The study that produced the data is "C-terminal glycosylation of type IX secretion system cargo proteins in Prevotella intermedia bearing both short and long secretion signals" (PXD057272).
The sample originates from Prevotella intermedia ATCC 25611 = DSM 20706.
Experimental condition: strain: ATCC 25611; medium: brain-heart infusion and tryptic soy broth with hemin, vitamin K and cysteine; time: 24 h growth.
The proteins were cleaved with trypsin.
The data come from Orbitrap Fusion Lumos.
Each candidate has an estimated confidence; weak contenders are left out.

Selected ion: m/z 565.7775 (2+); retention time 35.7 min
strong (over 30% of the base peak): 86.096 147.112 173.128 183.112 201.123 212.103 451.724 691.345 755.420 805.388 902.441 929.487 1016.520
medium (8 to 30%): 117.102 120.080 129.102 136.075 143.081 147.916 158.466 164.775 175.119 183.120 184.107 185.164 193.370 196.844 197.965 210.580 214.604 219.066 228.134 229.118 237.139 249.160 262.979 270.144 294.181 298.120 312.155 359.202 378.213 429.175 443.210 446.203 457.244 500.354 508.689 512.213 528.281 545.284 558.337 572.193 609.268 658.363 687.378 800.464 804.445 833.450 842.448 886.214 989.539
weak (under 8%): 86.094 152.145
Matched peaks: 86.10 imm L/I, 120.08 imm F, 129.10 y1-H2O, 136.08 imm Y, 147.11 y1, 201.12 a2, 229.12 b2, 294.18 y2, 443.21 y7-NH3^2, 446.20 int(PNYA), 451.72 y7^2, 457.24 y3, 512.21 int(NYAY), 528.28 y4, 609.27 int(PNYAY), 691.35 y5, 805.39 y6, 902.44 y7
Leading candidate: LDPNYAYFK
How sure: 0.99
Chemical formula: C55H75N11O15
Theoretical neutral mass: 1129.5444 Da
Matched intensity: 41%
Bond coverage: 7 of 8
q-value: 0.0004
Further peaks fit a co-eluting peptide: LSSSPLWSPR (2+, m/z 565.30): 175.12 y1, 359.20 y3, 545.28 y4, 658.36 y5, 755.42 y6, 842.45 y7, 929.49 y8, 1016.52 y9